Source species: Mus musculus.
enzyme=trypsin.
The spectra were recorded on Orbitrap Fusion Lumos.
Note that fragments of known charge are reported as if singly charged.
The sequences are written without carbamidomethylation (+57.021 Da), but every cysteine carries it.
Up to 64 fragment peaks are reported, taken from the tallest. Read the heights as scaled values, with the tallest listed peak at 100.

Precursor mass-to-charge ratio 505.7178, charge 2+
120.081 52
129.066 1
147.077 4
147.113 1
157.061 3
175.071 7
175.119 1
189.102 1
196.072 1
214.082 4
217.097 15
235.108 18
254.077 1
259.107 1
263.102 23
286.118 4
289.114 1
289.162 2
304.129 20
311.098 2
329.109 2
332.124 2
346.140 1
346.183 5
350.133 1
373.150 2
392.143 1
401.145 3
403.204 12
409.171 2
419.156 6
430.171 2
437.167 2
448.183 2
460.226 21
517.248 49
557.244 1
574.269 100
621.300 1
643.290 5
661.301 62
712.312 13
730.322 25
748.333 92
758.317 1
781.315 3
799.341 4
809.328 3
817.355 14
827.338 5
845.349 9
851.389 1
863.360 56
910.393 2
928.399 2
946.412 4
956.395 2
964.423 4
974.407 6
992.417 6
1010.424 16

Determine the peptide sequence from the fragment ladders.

A precursor at m/z 505.7178 with charge 2+ means a neutral mass of 1009.421 Da.

y ladder (C-terminus first), start = water + proton (19.018):
y1 175.119: +156.101 = R
y ion 289.162: +114.043 = tentatively N, or G + G
y ion 346.183: +57.021 = G
y ion 403.204: +57.021 = G
y ion 460.226: +57.022 = G
y ion 517.248: +57.022 = G
y ion 574.269: +57.021 = G
y ion 661.301: +87.032 = S
y ion 748.333: +87.032 = S
y ion 863.360: +115.027 = tentatively D
Taking the last y ion from MH+ leaves 147.07 = F

b series read N-terminus first; origin at a proton (1.007):
b2 263.102: +262.095 = a gap, perhaps D + F, or M + M
b3 350.133: +87.031 = S
b4 437.167: +87.034 = S

Reading, N- to C-terminus: F[gap 115.027]SSGGGGG[gap 114.043]R (unresolved stretches are given as masses).

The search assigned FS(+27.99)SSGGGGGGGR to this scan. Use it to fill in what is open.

115.027 Da is S(+27.99), whose residues add up to 115.027.
114.043 Da is GG, whose residues add up to 114.043.
Its calculated mass is 1009.421 Da, and the precursor gives 1009.421.

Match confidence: probable
Next best: FSS(+27.99)SGGGGGGGR - outside chance
Fragment matches (best match): 175.119 (y_1 +R), 289.162 (y_3 +GG), 346.183 (y_4 +G), 403.204 (y_5 +G), 460.226 (y_6 +G), 517.248 (y_7 +G), 574.269 (y_8 +G), 661.301 (y_9 +S), 748.333 (y_10 +S), 863.360 (y_11 +S(+27.99)), 263.102 (b_2 +FS(+27.99)), 350.133 (b_3 +S), 437.167 (b_4 +S), 557.244 (y_8-NH3), 643.290 (y_9-H2O), 730.322 (y_10-H2O), 845.349 (y_11-H2O), 332.124 (b_3-H2O), 419.156 (b_4-H2O), 235.108 (a_2), 409.171 (a_4), 1010.424 (prec), 147.077 (SS-CO internal), 157.061 (SS-H2O internal), 175.071 (SS internal), 289.114 (SSGG internal), 120.081 (imm F)